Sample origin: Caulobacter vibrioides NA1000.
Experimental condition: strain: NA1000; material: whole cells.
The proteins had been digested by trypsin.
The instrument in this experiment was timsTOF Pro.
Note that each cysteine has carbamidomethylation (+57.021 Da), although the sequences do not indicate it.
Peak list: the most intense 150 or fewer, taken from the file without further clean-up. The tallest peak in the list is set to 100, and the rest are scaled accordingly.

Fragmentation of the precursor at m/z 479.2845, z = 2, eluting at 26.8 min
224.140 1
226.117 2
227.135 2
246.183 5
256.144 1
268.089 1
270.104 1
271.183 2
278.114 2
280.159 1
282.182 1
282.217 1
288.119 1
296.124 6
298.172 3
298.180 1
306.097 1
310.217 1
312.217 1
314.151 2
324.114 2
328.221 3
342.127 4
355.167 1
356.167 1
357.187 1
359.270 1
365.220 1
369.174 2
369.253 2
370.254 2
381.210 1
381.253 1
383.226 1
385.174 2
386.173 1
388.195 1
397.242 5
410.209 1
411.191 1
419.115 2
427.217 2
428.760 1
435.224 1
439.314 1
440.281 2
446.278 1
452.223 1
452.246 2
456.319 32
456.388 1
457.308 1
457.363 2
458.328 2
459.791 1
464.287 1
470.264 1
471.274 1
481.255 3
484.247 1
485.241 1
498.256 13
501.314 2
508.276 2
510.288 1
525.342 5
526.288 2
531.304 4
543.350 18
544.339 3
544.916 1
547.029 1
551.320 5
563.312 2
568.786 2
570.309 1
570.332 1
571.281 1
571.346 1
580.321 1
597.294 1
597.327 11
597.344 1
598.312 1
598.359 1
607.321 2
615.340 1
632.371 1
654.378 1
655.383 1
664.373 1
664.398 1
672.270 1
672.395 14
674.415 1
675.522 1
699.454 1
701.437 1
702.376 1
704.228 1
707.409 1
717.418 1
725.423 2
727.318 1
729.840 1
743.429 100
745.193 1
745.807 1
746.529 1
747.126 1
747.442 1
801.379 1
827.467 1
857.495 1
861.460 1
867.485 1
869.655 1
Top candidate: TIAESPLVK
Assignment confidence: very strong, 99%
PTMs: none | Theoretical neutral mass: 956.5542 Da | Explained intensity: 54% | Cleavages seen: 7 of 8 | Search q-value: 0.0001 | Protein match: Arginine biosynthesis bifunctional protein ArgJ (argJ, Q9A3Y4) | Residues the ladder does not order: V8-K9
Fragment matches: 246.18: y2; 359.27: y3; 456.32: y4; 543.35: y5; 672.40: y6; 743.43: y7; 428.76: y8++; 525.34: y5-H2O; 654.38: y6-H2O; 725.42: y7-H2O; 484.25: b5-H2O; 288.12: internal-AES; 385.17: internal-AESP; 397.24: internal-SPLV; 427.22: internal-ESPL